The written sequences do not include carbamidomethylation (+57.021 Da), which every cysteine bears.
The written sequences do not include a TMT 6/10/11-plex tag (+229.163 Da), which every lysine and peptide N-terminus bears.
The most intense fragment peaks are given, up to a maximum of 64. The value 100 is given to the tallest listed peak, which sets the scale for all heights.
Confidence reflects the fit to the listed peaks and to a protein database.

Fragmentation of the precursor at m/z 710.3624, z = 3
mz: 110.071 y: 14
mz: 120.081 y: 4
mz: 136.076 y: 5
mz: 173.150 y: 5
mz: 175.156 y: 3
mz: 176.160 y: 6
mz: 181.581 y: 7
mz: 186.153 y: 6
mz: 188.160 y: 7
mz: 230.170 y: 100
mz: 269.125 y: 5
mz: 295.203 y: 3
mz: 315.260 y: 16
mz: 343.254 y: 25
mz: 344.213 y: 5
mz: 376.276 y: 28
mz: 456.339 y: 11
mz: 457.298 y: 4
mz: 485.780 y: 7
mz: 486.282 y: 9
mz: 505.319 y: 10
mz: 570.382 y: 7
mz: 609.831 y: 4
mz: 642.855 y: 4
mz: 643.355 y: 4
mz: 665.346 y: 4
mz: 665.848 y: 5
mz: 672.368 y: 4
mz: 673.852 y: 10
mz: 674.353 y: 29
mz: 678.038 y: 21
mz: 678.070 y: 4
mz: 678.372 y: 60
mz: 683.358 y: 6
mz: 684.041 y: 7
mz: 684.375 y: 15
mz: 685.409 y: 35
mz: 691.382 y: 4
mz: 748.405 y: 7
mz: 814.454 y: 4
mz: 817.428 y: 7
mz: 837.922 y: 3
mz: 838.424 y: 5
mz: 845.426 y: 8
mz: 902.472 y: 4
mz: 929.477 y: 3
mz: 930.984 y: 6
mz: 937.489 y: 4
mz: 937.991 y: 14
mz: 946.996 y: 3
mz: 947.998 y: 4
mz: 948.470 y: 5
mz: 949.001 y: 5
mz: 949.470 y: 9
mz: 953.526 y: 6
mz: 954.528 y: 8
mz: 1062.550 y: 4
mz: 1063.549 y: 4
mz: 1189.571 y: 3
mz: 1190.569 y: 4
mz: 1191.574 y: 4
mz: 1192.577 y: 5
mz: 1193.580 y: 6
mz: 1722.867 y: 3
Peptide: IINDERIMS[Phospho]GGEEK, probability 99%
Modified residues: phosphorylation on S9
Molecular formula: C81[13C]8H152N21[15N]2O32PS
Matched intensity: 48%
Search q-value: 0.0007
Protein match: GTPase-activating protein, putative (PF3D7_1405100, Q8IM43)
Protein's organism: Plasmodium falciparum
Observed mass: 2128.065 Da
Order not fixed by the main ion series: I7-S9, G11-E12
Fragment annotation: 230.17: tag ion | 315.26: a1 | 343.25: b1 | 376.28: y1 | 456.34: b2 | 485.78: b6++ | 505.32: y2 | 570.38: b3 | 673.85: y10-H3PO4++ | 674.35: y4-NH3 | 685.41: b4 | 691.38: y4 | 748.41: y5 | 814.45: b5 | 817.43: y6-H3PO4 | 948.47: y7-H3PO4 | 953.53: b6-NH3

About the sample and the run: Sampled organism(s): Plasmodium falciparum 3D7. Experimental condition: strain: 3D7 DiCre PP7-HA:loxP; material: schizonts (saponin-lysed parasite pellet); medium: RPMI 1640 with Albumax II in human erythrocytes; extract: SMOAC phosphopeptide enrichment, basic reversed-phase fractionation; tmt channels: vehicle (DMSO) vs rapamycin-induced PP7 disruption, 5 each; fraction: fraction 4. Proteolysis was carried out with trypsin. The instrument in this experiment was Orbitrap Eclipse; ions were fragmented by HCD.